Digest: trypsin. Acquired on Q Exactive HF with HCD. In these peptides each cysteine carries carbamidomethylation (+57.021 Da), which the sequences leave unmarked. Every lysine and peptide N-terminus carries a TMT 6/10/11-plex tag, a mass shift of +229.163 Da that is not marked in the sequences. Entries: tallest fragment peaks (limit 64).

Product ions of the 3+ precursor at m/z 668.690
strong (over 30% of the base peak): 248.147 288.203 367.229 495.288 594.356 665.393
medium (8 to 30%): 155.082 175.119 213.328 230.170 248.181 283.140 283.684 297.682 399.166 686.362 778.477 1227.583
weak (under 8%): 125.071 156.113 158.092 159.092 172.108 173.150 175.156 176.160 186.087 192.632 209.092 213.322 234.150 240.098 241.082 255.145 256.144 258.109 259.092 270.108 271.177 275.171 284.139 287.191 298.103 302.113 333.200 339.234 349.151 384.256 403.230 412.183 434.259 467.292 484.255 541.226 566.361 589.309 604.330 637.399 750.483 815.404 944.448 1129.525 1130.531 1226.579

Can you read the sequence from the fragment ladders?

With a charge of 3+, the precursor at m/z 668.690 amounts to 2003.048 Da as a neutral molecule.

For the y series, read from the C-terminus and start from water plus a proton (19.018):
y1 175.119: +156.101 = R
y2 288.203: +113.084 = L/I
y3 403.230: +115.027 = D
y4 589.309: +186.079 = W
y5 686.362: +97.053 = P
y6 815.404: +129.042 = E
y7 944.448: +129.044 = E
y9 1129.525: +185.077 = a gap that could be A + N, or G + Q
y10 1226.579: +97.054 = P
Delta mass, final y ion to intact peptide (MH+): 777.48 = a gap that this step does not resolve

b series, read from the N-terminus, beginning at a proton (1.007):
b1 367.229: +366.222 = H with the terminal +229.16
b2 495.288: +128.059 = Q
b3 594.356: +99.068 = V
b4 665.393: +71.037 = A
b5 778.477: +113.084 = L/I

Sequence with mass gaps: HQVALP<185.077>EEPWDLR. Leu and Ile weigh the same, so both are written L.

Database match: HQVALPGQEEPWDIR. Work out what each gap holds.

GQ weighs 185.080, for the gap of 185.077.
Peptide mass: 2003.043 Da (calculated).

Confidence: high
Ions assigned: 155.082 int. PG | 158.092 y1-NH3 | 159.092 imm. W | 175.119 y1 | 186.087 int. GQ | 230.170 cleaved tag | 240.098 int. QE-H2O | 241.082 int. EE-H2O | 248.147 b2²⁺ | 256.144 int. PW-CO | 258.109 int. QE | 259.092 int. EE | 271.177 y2-NH3 | 283.140 int. PGQ | 284.139 int. PW | 288.203 y2 | 297.682 b3²⁺ | 302.113 int. WD | 333.200 b4²⁺ | 339.234 a1 | 367.229 b1 | 399.166 int. PWD | 403.230 y3 | 412.183 int. PGQE | 467.292 a2 | 495.288 b2 | 541.226 int. PGQEE | 566.361 a3 | 589.309 y4 | 594.356 b3 | 637.399 a4 | 665.393 b4 | 686.362 y5 | 750.483 a5 | 778.477 b5 | 815.404 y6 | 944.448 y7 | 1129.525 y9 | 1130.531 y9 isotope | 1226.579 y10